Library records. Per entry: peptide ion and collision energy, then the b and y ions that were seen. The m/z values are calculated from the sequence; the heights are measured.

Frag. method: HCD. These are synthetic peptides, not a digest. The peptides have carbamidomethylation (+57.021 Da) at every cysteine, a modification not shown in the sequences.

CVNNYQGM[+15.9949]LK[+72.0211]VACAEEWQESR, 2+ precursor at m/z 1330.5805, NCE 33
175.119,1.000 "y(1)"
262.151,0.908 "y(2)"
391.194,0.498 "y(3)"
519.252,0.377 "y(4)"
705.331,0.694 "y(5)"
733.842,0.694 "b(12) 2+"
834.374,0.603 "y(6)"
1034.454,0.668 "y(8)"
1201.031,0.387 "y(19) 2+"

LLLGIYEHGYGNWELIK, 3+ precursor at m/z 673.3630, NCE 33
147.113,0.085 "y(1)"
227.175,0.724 "b(2)"
260.197,0.015 "y(2)"
340.259,0.040 "b(3)"
673.330,0.023 "y(11) 2+"
754.862,0.008 "y(12) 2+"
802.446,0.013 "y(6)"
811.404,0.014 "y(13) 2+"
823.404,0.007 "b(14) 2+"
839.915,1.000 "y(14) 2+"
859.467,0.044 "y(7)"
896.457,0.124 "y(15) 2+"
952.999,0.013 "y(16) 2+"
1678.822,0.007 "y(14)"

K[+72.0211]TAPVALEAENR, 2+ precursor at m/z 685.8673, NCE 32
175.119,0.611 "y(1)"
289.162,0.323 "y(2)"
302.171,0.453 "b(2)"
373.208,0.740 "b(3)"
418.204,0.029 "y(3)"
489.242,0.390 "y(4)"
499.767,0.252 "y(9) 2+"
535.285,0.070 "y(10) 2+"
569.329,0.060 "b(5)"
618.284,0.190 "y(5)"
640.366,0.007 "b(6)"
731.368,0.468 "y(6)"
802.405,0.633 "y(7)"
901.474,0.184 "y(8)"
953.530,0.020 "b(9)"
998.527,1.000 "y(9)"
1170.611,0.089 "y(11)"

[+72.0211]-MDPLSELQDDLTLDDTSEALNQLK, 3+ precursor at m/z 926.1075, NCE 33
147.113,0.427 "y(1)"
260.197,0.324 "y(2)"
308.195,0.171 "y(5) 2+"
388.255,0.152 "y(3)"
502.298,0.651 "y(4)"
615.382,0.402 "y(5)"
686.420,0.462 "y(6)"
815.462,0.347 "y(7)"
902.494,0.613 "y(8)"
1003.542,0.385 "y(9)"
1118.569,0.436 "y(10)"
1124.545,0.069 "y(20) 2+"
1233.596,1.000 "y(11)"
1346.680,0.512 "y(12)"
1447.728,0.496 "y(13)"
1560.812,0.105 "y(14)"
1675.839,0.053 "y(15)"
1790.865,0.075 "y(16)"
1918.924,0.052 "y(17)"

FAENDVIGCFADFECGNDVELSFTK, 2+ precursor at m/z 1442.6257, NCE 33
219.113,0.595 "b(2)"
248.160,0.427 "y(2)"
395.229,0.579 "y(3)"
482.261,1.000 "y(4)"
577.225,0.776 "b(5)"
595.345,0.472 "y(5)"
676.294,0.560 "b(6)"
724.388,0.773 "y(6)"
938.483,0.428 "y(8)"
1269.578,0.659 "y(11)"
1398.621,0.401 "y(12)"
1545.689,0.571 "y(13)"
1660.716,0.604 "y(14)"

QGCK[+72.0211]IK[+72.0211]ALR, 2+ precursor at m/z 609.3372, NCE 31
175.119,0.873 "y(1)"
186.087,0.239 "b(2)"
288.203,0.276 "y(2)"
336.724,0.025 "y(5) 2+"
359.240,0.541 "y(3)"
436.782,0.089 "y(6) 2+"
545.308,0.231 "y(8) 2+"
546.234,0.010 "b(4)"
559.356,1.000 "y(4)"
672.440,0.688 "y(5)"
859.434,0.035 "b(6)"
872.556,0.271 "y(6)"
930.471,0.005 "b(7)"
1043.555,0.028 "b(8)"
1089.609,0.143 "y(8)"

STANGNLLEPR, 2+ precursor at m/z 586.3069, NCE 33
175.119,0.226 "y(1)"
189.087,0.241 "b(2)"
260.124,0.027 "b(3)"
272.172,1.000 "y(2)"
374.167,0.009 "b(4)"
401.214,0.285 "y(3)"
431.188,0.019 "b(5)"
514.298,0.469 "y(4)"
627.382,0.292 "y(5)"
658.315,0.023 "b(7)"
741.425,0.183 "y(6)"
798.447,0.520 "y(7)"
912.490,0.617 "y(8)"
983.527,0.565 "y(9)"

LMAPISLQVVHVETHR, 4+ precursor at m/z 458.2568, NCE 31
175.119,0.796 "y(1)"
207.116,0.027 "y(3) 2+"
245.132,0.688 "b(2)"
293.159,0.104 "y(7) 3+"
312.178,0.024 "y(2)"
316.169,0.531 "b(3)"
321.172,0.027 "y(5) 2+"
326.182,0.513 "y(8) 3+"
389.701,0.629 "y(6) 2+"
413.222,0.738 "b(4)"
413.226,0.738 "y(3)"
439.236,0.336 "y(7) 2+"
488.770,0.604 "y(8) 2+"
505.619,0.388 "y(13) 3+"
526.306,0.106 "b(5)"
529.298,0.016 "y(14) 3+"
542.268,0.326 "y(4)"
552.799,0.206 "y(9) 2+"
609.341,0.094 "y(10) 2+"
613.338,0.283 "b(6)"
641.337,0.605 "y(5)"
652.857,1.000 "y(11) 2+"
709.397,0.202 "b(13) 2+"
709.399,0.202 "y(12) 2+"
726.422,0.114 "b(7)"
757.926,0.148 "y(13) 2+"
778.395,0.630 "y(6)"
854.480,0.016 "b(8)"
877.464,0.312 "y(7)"
976.532,0.090 "y(8)"
1104.591,0.028 "y(9)"

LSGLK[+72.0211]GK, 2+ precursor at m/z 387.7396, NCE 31
147.113,0.191 "y(1)"
201.123,0.216 "b(2)"
204.134,0.120 "y(2)"
258.145,0.078 "b(3)"
259.171,0.004 "y(4) 2+"
286.176,0.002 "b(5) 2+"
287.682,0.019 "y(5) 2+"
331.198,0.036 "y(6) 2+"
371.229,0.125 "b(4)"
404.250,0.185 "y(3)"
517.334,0.072 "y(4)"
571.345,0.011 "b(5)"
574.356,0.666 "y(5)"
661.388,1.000 "y(6)"

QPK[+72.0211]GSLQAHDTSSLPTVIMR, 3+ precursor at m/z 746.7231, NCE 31
175.119,0.774 "y(1)"
226.119,0.093 "b(2)"
358.710,0.272 "y(6) 2+"
415.252,0.067 "y(7) 2+"
426.235,0.027 "b(3)"
502.284,0.019 "y(9) 2+"
518.312,0.193 "y(4)"
619.360,0.155 "y(5)"
678.851,0.313 "y(12) 2+"
705.336,0.142 "b(13) 2+"
714.369,0.015 "y(13) 2+"
716.412,1.000 "y(6)"
810.405,0.015 "b(15) 2+"
811.431,0.106 "b(7)"
829.496,0.279 "y(7)"
834.941,0.171 "y(15) 2+"
878.457,0.163 "y(16) 2+"
906.967,0.335 "y(17) 2+"
910.463,0.023 "b(17) 2+"
916.528,0.158 "y(8)"
1003.560,0.211 "y(9)"
1007.025,0.094 "y(18) 2+"
1104.608,0.277 "y(10)"
1219.635,0.193 "y(11)"
1522.750,0.009 "b(14)"

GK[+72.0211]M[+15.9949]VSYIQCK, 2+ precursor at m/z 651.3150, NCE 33
147.113,0.510 "y(1)"
258.145,1.000 "b(2)"
405.180,0.282 "b(3)"
449.229,0.060 "y(7) 2+"

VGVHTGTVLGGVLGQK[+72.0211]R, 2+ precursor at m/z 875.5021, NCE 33
175.119,0.612 "y(1)"
393.224,0.264 "b(4)"
494.272,0.284 "b(5)"
560.315,0.170 "y(4)"
652.341,0.205 "b(7)"
673.399,0.095 "y(5)"
747.923,0.505 "y(14) 2+"
751.410,0.163 "b(8)"
829.489,0.156 "y(7)"
886.510,0.647 "y(8)"
999.595,0.641 "y(9)"
1098.663,0.330 "y(10)"
1199.711,0.136 "y(11)"
1256.732,1.000 "y(12)"
1357.780,0.939 "y(13)"

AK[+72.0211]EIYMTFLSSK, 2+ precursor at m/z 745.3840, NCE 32
147.113,0.684 "y(1)"
234.145,0.214 "y(2)"
272.160,1.000 "b(2)"
321.177,0.274 "y(3)"
401.203,0.776 "b(3)"
407.212,0.038 "y(7) 2+"
434.261,0.236 "y(4)"
514.287,0.027 "b(4)"
528.757,0.029 "b(8) 2+"
545.286,0.007 "y(9) 2+"
581.329,0.091 "y(5)"
682.377,0.303 "y(6)"
709.865,0.033 "y(11) 2+"
808.391,0.012 "b(6)"
813.417,0.215 "y(7)"
976.481,0.506 "y(8)"
1056.507,0.151 "b(8)"
1089.565,0.385 "y(9)"
1218.608,0.254 "y(10)"
1256.623,0.013 "b(10)"

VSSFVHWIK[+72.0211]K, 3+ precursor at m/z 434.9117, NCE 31
147.113,0.682 "y(1)"
187.108,0.345 "b(2)"
274.140,0.018 "b(3)"
347.229,0.451 "y(2)"
392.229,0.594 "y(5) 2+"
421.208,0.061 "b(4)"
422.211,0.016 "b(7) 2+"
441.763,0.114 "y(6) 2+"
460.313,0.394 "y(3)"
515.298,0.280 "y(7) 2+"
520.277,0.017 "b(5)"
558.814,0.622 "y(8) 2+"
602.330,1.000 "y(9) 2+"
646.392,0.690 "y(4)"
783.451,0.696 "y(5)"
882.520,0.239 "y(6)"
1029.588,0.060 "y(7)"